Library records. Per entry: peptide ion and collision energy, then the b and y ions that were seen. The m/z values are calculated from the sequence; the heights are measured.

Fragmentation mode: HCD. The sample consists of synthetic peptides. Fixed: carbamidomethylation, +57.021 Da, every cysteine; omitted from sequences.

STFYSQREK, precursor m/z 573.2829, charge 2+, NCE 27
(147.113, 30) = y1+
(189.087, 33) = b2+
(336.155, 23) = b3+
(405.709, 38) = y6++
(479.243, 100) = y7++
(529.767, 30) = y8++
(647.347, 80) = y5+
(810.410, 98) = y6+
(957.479, 66) = y7+

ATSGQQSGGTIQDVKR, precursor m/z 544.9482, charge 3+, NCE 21
(173.092, 31) = b2+
(260.124, 1) = b3+
(317.146, 1) = b4+
(323.188, 1) = y5++
(445.204, 4) = b5+
(487.275, 4) = y9++
(530.791, 15) = y10++
(573.263, 2) = b6+
(594.820, 16) = y11++
(645.368, 1) = y5+
(658.849, 8) = y12++
(687.360, 28) = y13++
(730.876, 100) = y14++
(781.400, 4) = y15++

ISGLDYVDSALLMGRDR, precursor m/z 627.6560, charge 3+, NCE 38
(175.119, 41) = y1+
(201.123, 20) = b2+
(258.145, 15) = b3+
(290.146, 6) = y2+
(317.658, 1) = y5++
(374.200, 1) = y6++
(430.742, 3) = y7++
(466.261, 5) = y8++
(503.268, 5) = y4+
(509.777, 100) = y9++
(567.290, 17) = y10++
(616.824, 20) = y11++
(634.309, 6) = y5+
(698.356, 76) = y12++
(748.388, 1) = b7+
(755.870, 41) = y13++
(812.412, 8) = y14++
(840.922, 38) = y15++
(860.477, 4) = y7+
(884.438, 64) = y16++
(931.514, 2) = y8+
(1018.546, 7) = y9+
(1133.573, 6) = y10+
(1134.568, 3) = b11+

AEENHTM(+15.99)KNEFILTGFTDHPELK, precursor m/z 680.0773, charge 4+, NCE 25
(147.113, 53) = y1+
(260.197, 100) = y2+
(420.217, 28) = y7++
(444.173, 25) = b4+
(479.208, 19) = b8++
(486.292, 36) = y4+
(522.261, 40) = y9++
(536.230, 24) = b9++
(572.785, 54) = y10++
(600.751, 68) = b10++
(623.351, 30) = y5+
(629.327, 27) = y11++
(674.285, 30) = b11++
(685.869, 41) = y12++
(713.026, 27) = y18+++
(730.827, 60) = b12++
(759.404, 49) = y13++
(787.369, 49) = b13++
(820.038, 46) = b21+++
(829.315, 26) = b7+
(839.426, 33) = y7+
(839.741, 53) = y21+++
(866.404, 43) = b15++
(986.494, 24) = y8+
(1043.516, 31) = y9+

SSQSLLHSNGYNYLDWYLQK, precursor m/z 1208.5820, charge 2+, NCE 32
(147.113, 37) = y1+
(275.171, 63) = y2+
(303.130, 18) = b3+
(388.255, 100) = y3+
(390.162, 42) = b4+
(503.246, 29) = b5+
(551.319, 79) = y4+
(616.330, 30) = b6+
(644.799, 22) = b12++
(726.331, 17) = b13++
(737.398, 87) = y5+
(753.389, 63) = b7+
(782.873, 17) = b14++
(840.421, 50) = b8+
(852.425, 43) = y6+
(900.921, 32) = y14++
(933.426, 16) = b16++
(954.464, 23) = b9+
(957.463, 14) = y15++
(965.509, 28) = y7+
(1011.485, 30) = b10+
(1121.550, 14) = y18++
(1128.572, 17) = y8+
(1174.549, 34) = b11+
(1288.592, 42) = b12+
(1451.655, 30) = b13+
(1462.700, 16) = y11+
(1564.739, 19) = b14+
(1576.743, 18) = y12+
(1663.775, 31) = y13+
(1679.766, 84) = b15+
(1800.834, 22) = y14+

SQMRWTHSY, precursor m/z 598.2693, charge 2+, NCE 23
(182.081, 5) = y1+
(216.098, 10) = b2+
(269.113, 24) = y2+
(406.172, 14) = y3+
(464.216, 70) = b7++
(490.724, 3) = y7++
(507.732, 100) = b8++
(689.319, 4) = b5+
(790.366, 25) = b6+
(927.425, 29) = b7+
(980.441, 10) = y7+

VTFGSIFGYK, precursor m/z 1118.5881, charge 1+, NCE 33
(367.198, 43) = y3+
(405.213, 17) = b4+
(492.245, 21) = b5+
(514.266, 100) = y4+
(627.350, 12) = y5+
(714.382, 19) = y6+
(771.404, 15) = y7+
(918.472, 15) = y8+

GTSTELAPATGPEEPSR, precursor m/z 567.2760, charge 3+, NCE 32
(159.076, 65) = b2+
(175.119, 11) = y1+
(180.106, 3) = y3++
(262.151, 3) = y2+
(347.156, 2) = b4+
(357.674, 83) = y6++
(359.204, 86) = y3+
(386.185, 5) = y7++
(436.709, 2) = y8++
(476.199, 7) = b5+
(520.754, 11) = y10++
(556.273, 4) = y11++
(589.283, 2) = b6+
(617.289, 31) = y5+
(660.320, 3) = b7+
(714.342, 100) = y6+
(771.363, 21) = y7+
(771.376, 21) = y15++
(872.411, 9) = y8+
(943.448, 4) = y9+
(1040.501, 18) = y10+
(1111.538, 2) = y11+